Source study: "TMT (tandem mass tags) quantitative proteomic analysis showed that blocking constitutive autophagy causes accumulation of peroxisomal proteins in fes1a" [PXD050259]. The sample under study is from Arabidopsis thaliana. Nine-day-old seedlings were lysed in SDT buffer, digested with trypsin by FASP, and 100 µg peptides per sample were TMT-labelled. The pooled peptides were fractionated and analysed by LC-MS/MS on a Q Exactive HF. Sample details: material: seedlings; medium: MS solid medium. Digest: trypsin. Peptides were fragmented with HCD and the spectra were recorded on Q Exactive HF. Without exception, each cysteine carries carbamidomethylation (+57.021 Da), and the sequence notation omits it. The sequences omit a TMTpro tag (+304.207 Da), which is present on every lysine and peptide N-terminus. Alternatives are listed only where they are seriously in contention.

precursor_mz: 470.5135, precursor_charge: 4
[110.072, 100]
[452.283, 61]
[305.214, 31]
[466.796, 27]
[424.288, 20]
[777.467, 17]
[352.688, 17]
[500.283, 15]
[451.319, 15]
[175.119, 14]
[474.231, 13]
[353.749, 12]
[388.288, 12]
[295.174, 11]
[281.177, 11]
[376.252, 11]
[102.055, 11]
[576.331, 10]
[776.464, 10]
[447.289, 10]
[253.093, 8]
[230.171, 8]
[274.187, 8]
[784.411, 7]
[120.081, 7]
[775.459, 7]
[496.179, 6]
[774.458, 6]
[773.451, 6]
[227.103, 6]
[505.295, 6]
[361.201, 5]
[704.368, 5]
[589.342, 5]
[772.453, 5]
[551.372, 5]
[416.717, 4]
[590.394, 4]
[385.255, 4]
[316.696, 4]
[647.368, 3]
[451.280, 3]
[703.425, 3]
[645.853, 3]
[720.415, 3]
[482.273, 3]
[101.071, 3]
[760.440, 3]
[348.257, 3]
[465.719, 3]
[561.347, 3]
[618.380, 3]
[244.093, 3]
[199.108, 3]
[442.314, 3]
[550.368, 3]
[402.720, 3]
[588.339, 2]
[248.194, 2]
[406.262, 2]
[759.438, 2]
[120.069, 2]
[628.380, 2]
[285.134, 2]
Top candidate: FHDQDPEVRK - near certain
PTMs: only the fixed ones
Formula: C71[13C]14H133N19[15N]4O24
Monoisotopic mass: 1878.0245 Da
Error: +0.2 ppm
Explained intensity: 63%
Bond coverage: 7 of 9
Neutral mass: 1878.025 Da
Interpreted peaks:
m/z 101.071: Imm-Q
m/z 102.055: Imm-E
m/z 110.072: Imm-H
m/z 120.081: Imm-F
m/z 199.108: int(PE-CO)
m/z 227.103: int(PE)
m/z 244.093: int(DQ)
m/z 253.093: int(HD)
m/z 295.174: b2²⁺
m/z 305.214: cleaved tag
m/z 352.688: b3²⁺
m/z 353.749: y3²⁺
m/z 416.717: b4²⁺
m/z 424.288: a1
m/z 451.319: y1
m/z 452.283: b1
m/z 465.719: b5-NH3²⁺
m/z 466.796: y5²⁺
m/z 474.231: b5²⁺
m/z 482.273: int(PEVR)
m/z 496.179: int(HDQD)
m/z 561.347: a2
m/z 588.339: y7²⁺
m/z 589.342: b2
m/z 590.394: y2-NH3
m/z 645.853: y8²⁺
m/z 704.368: b3